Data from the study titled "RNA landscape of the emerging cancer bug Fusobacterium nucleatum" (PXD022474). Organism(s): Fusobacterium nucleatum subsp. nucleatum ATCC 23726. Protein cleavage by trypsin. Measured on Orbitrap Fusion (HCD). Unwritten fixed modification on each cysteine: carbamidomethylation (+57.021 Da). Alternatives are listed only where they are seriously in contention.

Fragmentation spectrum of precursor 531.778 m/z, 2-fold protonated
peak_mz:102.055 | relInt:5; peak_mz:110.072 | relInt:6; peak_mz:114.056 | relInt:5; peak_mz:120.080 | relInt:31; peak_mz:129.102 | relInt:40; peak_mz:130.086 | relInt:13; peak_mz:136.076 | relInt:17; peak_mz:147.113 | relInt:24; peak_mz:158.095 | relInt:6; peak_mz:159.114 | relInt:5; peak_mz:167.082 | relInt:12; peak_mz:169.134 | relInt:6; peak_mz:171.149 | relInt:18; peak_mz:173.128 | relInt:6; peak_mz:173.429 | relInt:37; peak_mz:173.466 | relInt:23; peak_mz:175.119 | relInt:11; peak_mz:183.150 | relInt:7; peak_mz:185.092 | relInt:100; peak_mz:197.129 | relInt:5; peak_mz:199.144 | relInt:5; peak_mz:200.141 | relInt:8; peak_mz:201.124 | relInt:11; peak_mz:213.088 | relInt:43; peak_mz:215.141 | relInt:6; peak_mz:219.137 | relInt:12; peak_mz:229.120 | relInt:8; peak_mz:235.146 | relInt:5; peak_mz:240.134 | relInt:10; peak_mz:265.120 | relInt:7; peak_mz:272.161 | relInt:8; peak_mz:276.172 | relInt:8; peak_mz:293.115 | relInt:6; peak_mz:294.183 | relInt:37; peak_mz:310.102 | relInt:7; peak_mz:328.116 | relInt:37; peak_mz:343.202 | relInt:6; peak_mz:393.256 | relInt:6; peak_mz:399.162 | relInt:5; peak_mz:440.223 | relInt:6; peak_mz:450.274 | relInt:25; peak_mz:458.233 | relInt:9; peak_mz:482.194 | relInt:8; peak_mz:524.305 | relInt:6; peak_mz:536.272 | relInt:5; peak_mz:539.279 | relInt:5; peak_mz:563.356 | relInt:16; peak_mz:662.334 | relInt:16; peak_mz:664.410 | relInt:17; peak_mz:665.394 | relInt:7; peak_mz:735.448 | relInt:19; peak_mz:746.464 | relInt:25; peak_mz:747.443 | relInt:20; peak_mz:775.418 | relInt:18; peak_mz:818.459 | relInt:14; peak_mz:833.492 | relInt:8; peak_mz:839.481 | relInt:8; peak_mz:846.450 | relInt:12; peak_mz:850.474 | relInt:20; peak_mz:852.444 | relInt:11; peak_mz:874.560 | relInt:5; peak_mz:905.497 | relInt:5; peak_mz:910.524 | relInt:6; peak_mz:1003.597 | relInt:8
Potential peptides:
* [Delta:H(2)C(2)]-DADATIGVFK, good, 85%
Intensity explained: 53%
Bond coverage: 8 of 9
Protein match: Glucose-1-phosphate adenylyltransferase (glgC, Q8RF63)
Position in protein: 149-158
Neutral mass: 1061.541 Da
Residues whose order the peaks leave open: D1-A2
Assigned peaks:
147.113	y1 +K
294.183	y2 +F
393.256	y3 +V
450.274	y4 +G
563.356	y5 +I
664.410	y6 +T
735.448	y7 +A
850.474	y8 +D
213.088	b2 +[Delta:H(2)C(2)]-DA
328.116	b3 +D
129.102	y1-H2O
130.086	y1-NH3
276.172	y2-H2O
310.102	b3-H2O
482.194	b5-H2O
114.056	a1
185.092	a2
197.129	int TI-H2O
215.141	int TI
272.161	int TIG
343.202	int ATIG
120.080	immonium F